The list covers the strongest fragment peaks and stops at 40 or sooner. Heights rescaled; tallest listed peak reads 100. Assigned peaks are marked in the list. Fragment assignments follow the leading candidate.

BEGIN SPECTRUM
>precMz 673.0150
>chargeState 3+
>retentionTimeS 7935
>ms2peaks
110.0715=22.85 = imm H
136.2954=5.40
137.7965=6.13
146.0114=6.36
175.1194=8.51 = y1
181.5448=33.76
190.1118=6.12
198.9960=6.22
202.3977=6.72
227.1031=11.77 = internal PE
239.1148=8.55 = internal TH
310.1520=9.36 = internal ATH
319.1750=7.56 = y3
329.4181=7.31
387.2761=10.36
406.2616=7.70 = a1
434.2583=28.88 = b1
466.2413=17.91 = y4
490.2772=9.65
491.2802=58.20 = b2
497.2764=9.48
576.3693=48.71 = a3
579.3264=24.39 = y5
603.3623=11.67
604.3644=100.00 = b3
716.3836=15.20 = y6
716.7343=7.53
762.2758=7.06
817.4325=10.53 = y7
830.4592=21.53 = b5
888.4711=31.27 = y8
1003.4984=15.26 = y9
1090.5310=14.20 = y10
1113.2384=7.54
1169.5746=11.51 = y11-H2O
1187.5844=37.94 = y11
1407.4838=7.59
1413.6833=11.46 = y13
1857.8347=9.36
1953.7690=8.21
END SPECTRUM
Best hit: [TMTpro]-EGLPEPSDATHLFSGR
Confidence: 99%
Precursor error: -0.3 ppm
Intensity explained: 76%
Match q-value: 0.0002
Observed mass: 2016.023 Da
Residues whose order the peaks leave open: P4-E5, S14-G15

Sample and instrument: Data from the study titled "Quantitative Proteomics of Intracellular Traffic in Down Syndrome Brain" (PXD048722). Species sampled: Mus musculus. Sample conditions: strain: Ts65Dn x B6C3F1 offspring; material: cerebral cortex synaptic fraction; extract: Triton-insoluble synaptic fraction. The peptides result from digestion with trypsin. Instrument = Orbitrap Fusion.